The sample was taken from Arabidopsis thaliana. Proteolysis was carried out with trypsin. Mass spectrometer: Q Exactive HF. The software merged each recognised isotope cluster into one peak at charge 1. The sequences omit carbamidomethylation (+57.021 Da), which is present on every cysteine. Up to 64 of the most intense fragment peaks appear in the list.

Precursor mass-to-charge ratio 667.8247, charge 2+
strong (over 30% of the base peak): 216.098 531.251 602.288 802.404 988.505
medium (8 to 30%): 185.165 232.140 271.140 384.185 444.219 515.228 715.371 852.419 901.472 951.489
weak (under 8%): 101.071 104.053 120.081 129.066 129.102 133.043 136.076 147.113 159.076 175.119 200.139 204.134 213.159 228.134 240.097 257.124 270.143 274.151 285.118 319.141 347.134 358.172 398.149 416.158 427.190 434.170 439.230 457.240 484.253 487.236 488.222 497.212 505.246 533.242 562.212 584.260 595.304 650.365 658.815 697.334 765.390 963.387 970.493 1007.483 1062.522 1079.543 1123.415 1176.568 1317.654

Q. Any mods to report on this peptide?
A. None to report.

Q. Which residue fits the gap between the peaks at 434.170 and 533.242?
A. The gap equals 99.072 and corresponds to valine (V), which has a residue mass of 99.068.

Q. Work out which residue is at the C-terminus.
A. Residue: arginine (R).

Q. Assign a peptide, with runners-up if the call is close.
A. {"TGGMSVSLASPDGR": "confident"}

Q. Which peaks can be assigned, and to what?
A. 802.404 = y8 | 602.288 = y6 | 988.505 = y10 | 216.098 = b3 | 531.251 = y5 | 901.472 = y9 | 232.140 = y2 | 715.371 = y7 | 444.219 = y4 | 515.228 = b6-H2O | 416.158 = b5-H2O | 159.076 = b2 | 175.119 = y1 | 434.170 = b5 | 319.141 = a4 | 104.053 = M immonium | 347.134 = b4 | 427.190 = y4-NH3 | 1176.568 = y12 | 505.246 = a6 | 658.815 = precursor-H2O 2+ | 970.493 = y10-H2O | 533.242 = b6

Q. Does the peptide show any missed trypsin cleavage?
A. Missed sites: 0.